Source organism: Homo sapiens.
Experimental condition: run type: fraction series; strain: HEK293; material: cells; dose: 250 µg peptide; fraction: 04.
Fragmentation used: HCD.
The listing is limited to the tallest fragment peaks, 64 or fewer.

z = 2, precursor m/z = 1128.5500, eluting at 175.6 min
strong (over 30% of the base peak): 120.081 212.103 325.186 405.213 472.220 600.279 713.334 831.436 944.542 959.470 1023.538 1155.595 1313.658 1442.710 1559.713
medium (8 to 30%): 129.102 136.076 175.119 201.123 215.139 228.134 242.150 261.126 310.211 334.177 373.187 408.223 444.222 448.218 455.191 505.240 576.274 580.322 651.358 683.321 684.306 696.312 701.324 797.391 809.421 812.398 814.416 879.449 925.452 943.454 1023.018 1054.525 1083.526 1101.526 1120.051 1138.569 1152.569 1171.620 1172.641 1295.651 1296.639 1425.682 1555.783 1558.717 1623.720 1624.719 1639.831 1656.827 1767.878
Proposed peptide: PNLM[+15.9949]QTLEGTPVFVHAGPFAN
Match probability: 0.98
Next best: none in contention
PTMs: oxidation on M4
Formula: C102H154N26O30S
Precursor neutral mass: 2255.085 Da
Residues the ladder does not order: P1-N2, G9-T10, P11-V12, P18-N21
Ion assignments:
448.218  y4
505.240  y5
576.274  y6
713.334  y7
812.398  y8
959.470  y9
1155.595  y11
1313.658  y13
1442.710  y14
1555.783  y15
1656.827  y16
1023.018  y19²⁺
212.103  b2
325.186  b3
472.220  b4
600.279  b5
701.324  b6
814.416  b7
943.454  b8
1101.526  b10
696.312  y7-NH3
1138.569  y11-NH3
1295.651  y13-H2O
1296.639  y13-NH3
1425.682  y14-NH3
1767.878  y17-NH3
408.223  b4-CH4SO
455.191  b4-NH3
683.321  b6-H2O
684.306  b6-NH3
797.391  b7-NH3
879.449  b8-CH4SO
925.452  b8-H2O
1120.051  p-NH3²⁺
215.139  internal TL
228.134  internal NL
261.126  internal LM[+15.9949]
373.187  internal AGPF
580.322  internal PVFVH
651.358  internal PVFVHA
120.081  imm. F